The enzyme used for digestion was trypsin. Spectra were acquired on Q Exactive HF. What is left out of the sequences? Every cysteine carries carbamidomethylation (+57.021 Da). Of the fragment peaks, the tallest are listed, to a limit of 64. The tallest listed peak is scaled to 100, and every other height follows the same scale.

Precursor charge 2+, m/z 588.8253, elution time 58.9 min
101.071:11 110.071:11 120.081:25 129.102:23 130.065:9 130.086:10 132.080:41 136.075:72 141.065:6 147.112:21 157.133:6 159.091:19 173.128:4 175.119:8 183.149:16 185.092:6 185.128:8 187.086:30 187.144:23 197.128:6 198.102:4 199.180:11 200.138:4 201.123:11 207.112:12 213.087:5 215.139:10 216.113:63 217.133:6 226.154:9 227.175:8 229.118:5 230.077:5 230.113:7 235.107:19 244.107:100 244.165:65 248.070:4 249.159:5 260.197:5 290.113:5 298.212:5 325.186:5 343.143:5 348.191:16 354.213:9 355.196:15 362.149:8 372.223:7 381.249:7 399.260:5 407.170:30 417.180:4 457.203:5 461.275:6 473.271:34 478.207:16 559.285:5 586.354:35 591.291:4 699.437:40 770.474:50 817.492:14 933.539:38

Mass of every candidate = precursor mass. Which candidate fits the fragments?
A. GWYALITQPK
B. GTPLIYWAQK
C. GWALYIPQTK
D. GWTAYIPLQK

Candidate A. The matched b and y ions number 12 for A, 1 for B, 6 for C and 3 for D.

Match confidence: confident, 99%
Explained peaks: 244.107 (b2); 136.075 (Y immonium); 244.165 (y2); 216.113 (a2); 770.474 (y7); 699.437 (y6); 933.539 (y8); 586.354 (y5); 473.271 (y4); 407.170 (b3); 129.102 (y1-H2O); 187.144 (int(IT-CO)); 147.112 (y1); 235.107 (int(YA)); 159.091 (W immonium); 348.191 (int(YAL)); 478.207 (b4); 355.196 (y3-NH3); 207.112 (int(YA-CO)); 101.071 (Q immonium); 199.180 (int(LI-CO)); 215.139 (int(IT)); 130.086 (y1-NH3); 354.213 (y3-H2O); 226.154 (y2-H2O); 185.128 (int(AL)); 227.175 (int(LI)); 372.223 (y3); 230.113 (int(TQ)); 197.128 (int(IT-H2O)); 461.275 (int(YALI)); 157.133 (int(AL-CO)); 298.212 (int(ALI)); 399.260 (int(ALIT)); 591.291 (b5)